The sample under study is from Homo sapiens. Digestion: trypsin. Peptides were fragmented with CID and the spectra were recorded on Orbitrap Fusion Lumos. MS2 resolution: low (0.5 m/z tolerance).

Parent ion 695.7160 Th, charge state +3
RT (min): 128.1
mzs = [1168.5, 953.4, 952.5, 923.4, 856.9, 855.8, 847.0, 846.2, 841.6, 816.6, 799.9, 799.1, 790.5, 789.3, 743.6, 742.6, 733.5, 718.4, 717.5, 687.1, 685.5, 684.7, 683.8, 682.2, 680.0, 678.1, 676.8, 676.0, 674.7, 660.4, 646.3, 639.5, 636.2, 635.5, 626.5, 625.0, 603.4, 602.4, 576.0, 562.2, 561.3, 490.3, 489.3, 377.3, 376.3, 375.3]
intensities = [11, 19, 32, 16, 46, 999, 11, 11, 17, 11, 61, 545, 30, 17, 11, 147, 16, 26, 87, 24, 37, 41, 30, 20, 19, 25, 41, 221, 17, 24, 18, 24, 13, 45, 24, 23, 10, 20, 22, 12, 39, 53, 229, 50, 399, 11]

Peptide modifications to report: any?
Yes. The peptide carries the following: a TMT 6/10/11-plex tag on the N-terminus and a TMT 6/10/11-plex tag on K14.

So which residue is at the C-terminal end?
Lysine, i.e. K.

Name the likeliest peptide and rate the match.
[TMT6plex]-SPFPMYSETVDLIK[TMT6plex]
Chance of being right: 99%
Could also be: nothing close

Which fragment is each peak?
y1 376.3
y1 isotope 377.3
y2 489.3
y2 isotope 490.3
b3 561.3
b3 isotope 562.2
b9++ 635.5
b10-H2O++ 676.0
y4 717.5
y4 isotope 718.4
b11++ 742.6
b12++ 799.1
b13++ 855.8
b6 952.5
b6 isotope 953.4

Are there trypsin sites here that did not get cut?
No.

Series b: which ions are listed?
b3, b6, b9, b11, b12 and b13.